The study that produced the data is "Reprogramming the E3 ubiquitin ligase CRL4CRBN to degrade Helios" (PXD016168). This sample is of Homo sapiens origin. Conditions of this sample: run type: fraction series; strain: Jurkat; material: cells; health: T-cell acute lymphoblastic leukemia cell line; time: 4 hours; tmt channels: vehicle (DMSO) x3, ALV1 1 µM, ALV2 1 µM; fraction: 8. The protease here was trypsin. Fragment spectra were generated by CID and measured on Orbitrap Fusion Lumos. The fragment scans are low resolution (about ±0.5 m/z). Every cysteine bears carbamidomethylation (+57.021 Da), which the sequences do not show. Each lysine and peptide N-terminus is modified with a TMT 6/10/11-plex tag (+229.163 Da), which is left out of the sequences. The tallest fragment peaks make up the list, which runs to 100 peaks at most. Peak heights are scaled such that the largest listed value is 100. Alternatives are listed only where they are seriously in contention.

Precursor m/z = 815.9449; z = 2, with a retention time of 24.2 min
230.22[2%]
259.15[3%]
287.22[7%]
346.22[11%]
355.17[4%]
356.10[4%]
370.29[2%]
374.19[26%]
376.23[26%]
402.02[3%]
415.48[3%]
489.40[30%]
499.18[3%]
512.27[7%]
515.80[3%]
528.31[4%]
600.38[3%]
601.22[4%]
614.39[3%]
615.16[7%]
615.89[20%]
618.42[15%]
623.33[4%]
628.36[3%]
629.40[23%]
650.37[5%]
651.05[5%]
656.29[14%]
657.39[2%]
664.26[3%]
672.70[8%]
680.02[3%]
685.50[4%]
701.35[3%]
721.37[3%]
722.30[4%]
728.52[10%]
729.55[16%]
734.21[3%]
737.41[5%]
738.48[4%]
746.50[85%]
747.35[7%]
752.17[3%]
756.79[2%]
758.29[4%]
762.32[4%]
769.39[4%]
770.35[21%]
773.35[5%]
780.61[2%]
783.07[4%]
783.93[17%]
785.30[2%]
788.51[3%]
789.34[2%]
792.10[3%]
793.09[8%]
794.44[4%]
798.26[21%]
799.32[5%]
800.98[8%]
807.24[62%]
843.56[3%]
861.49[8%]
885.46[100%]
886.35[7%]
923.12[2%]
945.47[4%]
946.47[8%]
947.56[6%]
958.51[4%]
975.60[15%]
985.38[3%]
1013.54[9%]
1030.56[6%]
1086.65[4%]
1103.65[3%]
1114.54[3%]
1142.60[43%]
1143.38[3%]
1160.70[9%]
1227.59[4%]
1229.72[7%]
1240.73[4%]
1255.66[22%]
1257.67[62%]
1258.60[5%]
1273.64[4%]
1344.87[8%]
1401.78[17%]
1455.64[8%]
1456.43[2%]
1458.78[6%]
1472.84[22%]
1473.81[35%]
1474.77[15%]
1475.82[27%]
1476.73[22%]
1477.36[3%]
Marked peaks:
b7: 885.46
y4: 746.50
precursor-H2O^2: 807.24
y9: 1257.67
b9: 1142.60
y2: 489.40
b2: 374.19
y1: 376.23
y9^2: 629.40
b10: 1255.66
b6: 770.35
y4-NH3: 729.55
y3: 618.42
y6: 975.60
b5: 656.29
a2: 346.22
y4-H2O: 728.52
b8: 1013.54
y8: 1160.70
y5: 861.49
b7 iso1: 886.35
b1: 287.22
y4 iso1: 747.35
y9 iso1: 1258.60
y6-NH3: 958.51
y7-NH3: 1086.65
b4: 528.31
y9-NH3: 1240.73
a10: 1227.59
y7: 1103.65
y3-H2O: 600.38
a9: 1114.54
a1: 259.15
y5-H2O: 843.56
b5 iso1: 657.39
Match: GSPGQNDQELK [very strong]
Mods: only the fixed ones | Calculated monoisotopic mass: 1629.8728 Da | Bond coverage: 10 of 10 | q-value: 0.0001 | Taxon: Homo sapiens | Observed mass: 1629.875 Da | Order taken from the database: none